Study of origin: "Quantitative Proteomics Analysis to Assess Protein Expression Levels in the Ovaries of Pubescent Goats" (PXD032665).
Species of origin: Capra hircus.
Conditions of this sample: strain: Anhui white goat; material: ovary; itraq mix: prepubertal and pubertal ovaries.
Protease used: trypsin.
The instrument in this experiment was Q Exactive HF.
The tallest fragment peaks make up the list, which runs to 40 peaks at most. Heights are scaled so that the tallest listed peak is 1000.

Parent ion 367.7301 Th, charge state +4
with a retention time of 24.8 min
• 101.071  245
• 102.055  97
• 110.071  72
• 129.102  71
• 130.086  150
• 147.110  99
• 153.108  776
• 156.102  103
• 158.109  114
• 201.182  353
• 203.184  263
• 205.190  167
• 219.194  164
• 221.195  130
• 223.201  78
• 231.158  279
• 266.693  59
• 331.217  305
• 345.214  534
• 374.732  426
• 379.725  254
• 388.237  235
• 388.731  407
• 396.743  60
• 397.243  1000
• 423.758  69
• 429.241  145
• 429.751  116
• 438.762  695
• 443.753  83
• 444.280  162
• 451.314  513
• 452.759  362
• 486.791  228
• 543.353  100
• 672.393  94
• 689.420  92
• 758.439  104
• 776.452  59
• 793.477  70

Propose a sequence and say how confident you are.
[+304.2054]-RVESQLK[+304.2054] [near certain, 99%]

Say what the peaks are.
451.314 y1 +K[+304.2054]
231.158 b1^2 +[+304.2054]-R
689.420 b3 +VE
345.214 b3^2
776.452 b4 +S
388.731 b4^2
452.759 b5^2 +Q
543.353 b2-NH3
672.393 b3-NH3
758.439 b4-H2O
379.725 b4-H2O^2
443.753 b5-H2O^2
101.071 Imm-Q
102.055 Imm-E

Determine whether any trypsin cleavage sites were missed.
Yes: after R1 (1 in all).